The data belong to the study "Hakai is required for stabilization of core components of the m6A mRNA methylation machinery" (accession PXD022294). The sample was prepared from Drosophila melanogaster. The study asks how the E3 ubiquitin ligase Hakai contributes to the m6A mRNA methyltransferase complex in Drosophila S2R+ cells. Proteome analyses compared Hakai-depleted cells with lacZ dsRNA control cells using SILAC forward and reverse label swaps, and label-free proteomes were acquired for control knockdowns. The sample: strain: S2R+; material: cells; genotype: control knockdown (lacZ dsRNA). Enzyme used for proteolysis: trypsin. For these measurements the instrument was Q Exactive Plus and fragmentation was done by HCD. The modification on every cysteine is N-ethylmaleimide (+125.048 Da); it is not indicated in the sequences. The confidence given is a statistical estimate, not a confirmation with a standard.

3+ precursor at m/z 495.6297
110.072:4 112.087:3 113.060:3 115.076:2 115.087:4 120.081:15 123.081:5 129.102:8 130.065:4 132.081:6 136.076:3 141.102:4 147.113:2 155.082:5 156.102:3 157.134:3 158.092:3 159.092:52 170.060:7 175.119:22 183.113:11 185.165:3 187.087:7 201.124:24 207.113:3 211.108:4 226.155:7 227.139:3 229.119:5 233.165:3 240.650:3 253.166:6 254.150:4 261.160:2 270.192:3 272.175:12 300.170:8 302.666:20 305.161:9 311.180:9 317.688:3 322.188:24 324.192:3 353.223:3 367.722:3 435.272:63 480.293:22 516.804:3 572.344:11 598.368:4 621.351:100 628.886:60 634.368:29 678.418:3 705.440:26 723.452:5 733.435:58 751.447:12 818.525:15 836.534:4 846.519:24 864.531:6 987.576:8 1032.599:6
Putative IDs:
1. EVLRPGVLWIFR | 99%
Molecular formula: C72H113N19O15; Calculated monoisotopic mass: 1483.8664 Da; Mass error: +0.6 ppm; Matched intensity: 82%; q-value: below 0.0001; Observed mass: 1483.867 Da; Stretches of unproven order: P5-V7
Identified fragments: imm(R-17) at 112.087, imm(F) at 120.081, int PG at 155.082, y1-17 at 158.092, imm(W) at 159.092, y1 at 175.119, a2 at 201.124, b2-18 at 211.108, b2 at 229.119, int IF-28 at 233.165, b4-18(2+) at 240.650, int PGV at 254.150, int IF at 261.160, int LR at 270.192, int LW-28 at 272.175, int LW at 300.170, y4-17(2+) at 302.666, y2-17 at 305.161, y4(2+) at 311.180, b6-18(2+) at 317.688, y2 at 322.188, b3-18 at 324.192, y5(2+) at 367.722, y3 at 435.272, b4-18 at 480.293, b9-18(2+) at 516.804, y9(2+) at 572.344, y4 at 621.351, y10(2+) at 628.886, b6-18 at 634.368, y11(2+) at 678.418, a7 at 723.452, b7-18 at 733.435, b7 at 751.447, a8 at 836.534, b8-18 at 846.519, b8 at 864.531, y8 at 987.576, b9-18 at 1032.599